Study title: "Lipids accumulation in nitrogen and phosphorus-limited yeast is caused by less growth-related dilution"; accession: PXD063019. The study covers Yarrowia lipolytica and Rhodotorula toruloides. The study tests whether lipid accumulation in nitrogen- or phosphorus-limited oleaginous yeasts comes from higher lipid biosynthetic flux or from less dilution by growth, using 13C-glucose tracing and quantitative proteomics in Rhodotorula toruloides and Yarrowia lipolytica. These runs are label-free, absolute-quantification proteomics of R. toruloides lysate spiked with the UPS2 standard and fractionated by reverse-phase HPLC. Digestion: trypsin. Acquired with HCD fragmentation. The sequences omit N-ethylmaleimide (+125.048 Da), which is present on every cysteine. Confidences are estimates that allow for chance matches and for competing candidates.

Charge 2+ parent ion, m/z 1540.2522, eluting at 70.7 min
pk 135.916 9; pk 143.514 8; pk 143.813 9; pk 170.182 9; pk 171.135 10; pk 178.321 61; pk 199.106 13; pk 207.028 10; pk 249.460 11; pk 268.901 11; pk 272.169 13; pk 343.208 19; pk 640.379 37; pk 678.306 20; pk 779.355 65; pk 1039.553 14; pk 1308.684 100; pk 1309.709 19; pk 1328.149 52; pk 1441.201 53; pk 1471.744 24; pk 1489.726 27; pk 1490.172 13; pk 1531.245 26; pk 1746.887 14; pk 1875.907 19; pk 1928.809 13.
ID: TPPEPAADPLTNEQFYPTAAEQAPTVAPR
P(correct): 0.90
Modifications: none; Chemical formula: C137H207N35O46; Calculated monoisotopic mass: 3078.4934 Da; Precursor mass error: -1.2 ppm; Intensity explained: 70%; Bond coverage: 12 of 28; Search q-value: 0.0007
Peak labels: 272.169 = y2 | 343.208 = y3 | 640.379 = y6 | 1039.553 = y10 | 1308.684 = y13 | 1471.744 = y14 | 1746.887 = y16 | 1875.907 = y17 | 1328.149 = y25++ | 1441.201 = y27++ | 1489.726 = y28++ | 199.106 = b2 | 779.355 = b8 | 1531.245 = precursor-H2O++